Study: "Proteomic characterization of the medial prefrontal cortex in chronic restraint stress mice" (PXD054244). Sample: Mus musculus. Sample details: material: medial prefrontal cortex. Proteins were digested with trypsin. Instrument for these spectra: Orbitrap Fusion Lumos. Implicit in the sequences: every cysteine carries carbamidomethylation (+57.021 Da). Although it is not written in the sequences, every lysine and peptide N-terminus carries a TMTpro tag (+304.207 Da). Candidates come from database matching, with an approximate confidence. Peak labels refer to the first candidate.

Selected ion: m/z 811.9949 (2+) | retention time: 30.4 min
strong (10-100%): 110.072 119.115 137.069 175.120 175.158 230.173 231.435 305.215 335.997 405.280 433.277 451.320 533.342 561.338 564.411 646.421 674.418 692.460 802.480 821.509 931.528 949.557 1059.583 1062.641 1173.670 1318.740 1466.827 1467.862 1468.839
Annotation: 451.320 y1+; 564.411 y2+; 692.460 y3+; 821.509 y4+; 949.557 y5+; 1062.641 y6+; 433.277 b1+; 561.338 b2+; 674.418 b3+; 802.480 b4+; 931.528 b5+; 1059.583 b6+; 1173.670 y7-NH3+; 405.280 a1+; 533.342 a2+; 646.421 a3+; 305.215 cleaved tag
Candidate sequences:
  QQLQEQLK, 99%
Formula: C59[13C]14H125N15[15N]4O21
Calculated monoisotopic mass: 1621.9649 Da
Explained intensity: 65%
Bond coverage: 7 of 7
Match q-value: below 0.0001
Source protein: E3 ubiquitin-protein ligase LRSAM1 (Lrsam1, Q80ZI6)
Precursor neutral mass: 1621.975 Da